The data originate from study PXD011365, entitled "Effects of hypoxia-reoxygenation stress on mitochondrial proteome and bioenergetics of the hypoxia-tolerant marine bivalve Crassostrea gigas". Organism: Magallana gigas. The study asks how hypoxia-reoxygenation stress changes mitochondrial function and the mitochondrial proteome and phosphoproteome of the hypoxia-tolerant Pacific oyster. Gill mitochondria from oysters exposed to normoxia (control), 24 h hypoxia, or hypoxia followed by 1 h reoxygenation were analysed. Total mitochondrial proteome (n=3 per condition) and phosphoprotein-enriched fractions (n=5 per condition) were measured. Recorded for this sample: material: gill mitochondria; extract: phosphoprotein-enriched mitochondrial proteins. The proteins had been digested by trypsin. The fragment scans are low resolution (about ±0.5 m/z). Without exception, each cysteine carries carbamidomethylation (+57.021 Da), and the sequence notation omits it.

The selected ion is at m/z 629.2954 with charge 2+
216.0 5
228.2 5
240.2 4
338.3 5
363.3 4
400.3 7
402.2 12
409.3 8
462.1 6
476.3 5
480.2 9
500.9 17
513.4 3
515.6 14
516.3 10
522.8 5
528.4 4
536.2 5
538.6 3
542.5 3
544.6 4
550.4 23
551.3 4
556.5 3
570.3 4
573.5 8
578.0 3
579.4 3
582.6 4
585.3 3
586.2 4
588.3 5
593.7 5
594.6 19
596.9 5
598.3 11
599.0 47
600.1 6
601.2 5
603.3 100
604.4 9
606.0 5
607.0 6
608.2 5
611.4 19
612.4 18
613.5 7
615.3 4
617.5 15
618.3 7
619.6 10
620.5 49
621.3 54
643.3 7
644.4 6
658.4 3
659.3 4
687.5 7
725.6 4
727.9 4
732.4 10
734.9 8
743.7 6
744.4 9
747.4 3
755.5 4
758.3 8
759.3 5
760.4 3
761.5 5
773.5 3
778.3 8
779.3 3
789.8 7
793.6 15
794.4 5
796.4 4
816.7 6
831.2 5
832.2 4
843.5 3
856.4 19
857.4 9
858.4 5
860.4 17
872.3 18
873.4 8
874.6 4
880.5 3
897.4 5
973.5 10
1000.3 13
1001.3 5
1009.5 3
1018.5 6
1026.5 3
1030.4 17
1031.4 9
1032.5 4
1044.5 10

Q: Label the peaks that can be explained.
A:
* 338.3 = y2
* 409.3 = y3
* 480.2 = y4
* 643.3 = y5
* 758.3 = y6
* 872.3 = y7
* 1000.3 = y8
* 500.9 = y8^2
* 550.4 = y9^2
* 615.3 = b6
* 778.3 = b7
* 240.2 = b3-H2O
* 598.3 = b6-NH3
* 620.5 = parent-H2O^2
* 759.3 = y6 13C
* 779.3 = b7 13C
* 873.4 = y7 13C
* 1001.3 = y8 13C

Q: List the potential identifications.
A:
  ASVQNDYAAYR | 99%